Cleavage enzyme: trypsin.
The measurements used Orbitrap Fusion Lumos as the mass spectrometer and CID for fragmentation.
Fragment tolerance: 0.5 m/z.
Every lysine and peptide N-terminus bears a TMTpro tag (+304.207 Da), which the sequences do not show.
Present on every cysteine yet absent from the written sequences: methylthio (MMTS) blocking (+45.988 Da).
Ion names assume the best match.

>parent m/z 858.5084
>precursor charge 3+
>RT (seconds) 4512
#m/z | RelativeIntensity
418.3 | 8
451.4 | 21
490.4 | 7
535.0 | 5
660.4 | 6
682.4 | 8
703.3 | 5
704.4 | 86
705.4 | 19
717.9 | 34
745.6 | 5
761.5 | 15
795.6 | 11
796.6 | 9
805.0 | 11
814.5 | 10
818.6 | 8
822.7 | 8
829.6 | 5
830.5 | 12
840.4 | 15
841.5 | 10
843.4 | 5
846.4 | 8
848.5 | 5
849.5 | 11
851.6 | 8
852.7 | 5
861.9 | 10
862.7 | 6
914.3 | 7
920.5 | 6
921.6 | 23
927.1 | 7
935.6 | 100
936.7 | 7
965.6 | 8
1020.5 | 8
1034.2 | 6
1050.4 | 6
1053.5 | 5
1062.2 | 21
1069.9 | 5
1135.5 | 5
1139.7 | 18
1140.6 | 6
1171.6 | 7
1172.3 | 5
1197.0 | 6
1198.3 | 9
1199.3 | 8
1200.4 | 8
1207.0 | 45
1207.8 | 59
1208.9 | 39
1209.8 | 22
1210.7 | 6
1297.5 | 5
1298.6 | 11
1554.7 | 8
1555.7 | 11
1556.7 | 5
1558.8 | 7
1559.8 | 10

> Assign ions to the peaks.
418.3 = b1, 451.4 = y1, 490.4 = b3^2+, 704.4 = y4, 705.4 = y4 iso1, 717.9 = b7^2+, 761.5 = b8^2+, 805.0 = b9^2+, 822.7 = a2, 851.6 = y5, 861.9 = b10^2+, 935.6 = b11^2+, 965.6 = y6, 1062.2 = b14^2+, 1139.7 = y8, 1140.6 = y8 iso1, 1207.0 = b5

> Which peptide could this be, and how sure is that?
{"LKELNLDSSNFPGVK": "99%"}

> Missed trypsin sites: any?
1, on the C-terminal side of K2.

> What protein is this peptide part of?
Adenomatous polyposis coli protein (APC, P25054), residues 72 to 86.

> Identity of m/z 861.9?
The annotation at m/z 861.9 is b10^2+, which stands for the first 10 residues (LKELNLDSSN), charge 2+.

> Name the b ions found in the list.
b1, b3, b5, b7, b8, b9, b10, b11 and b14.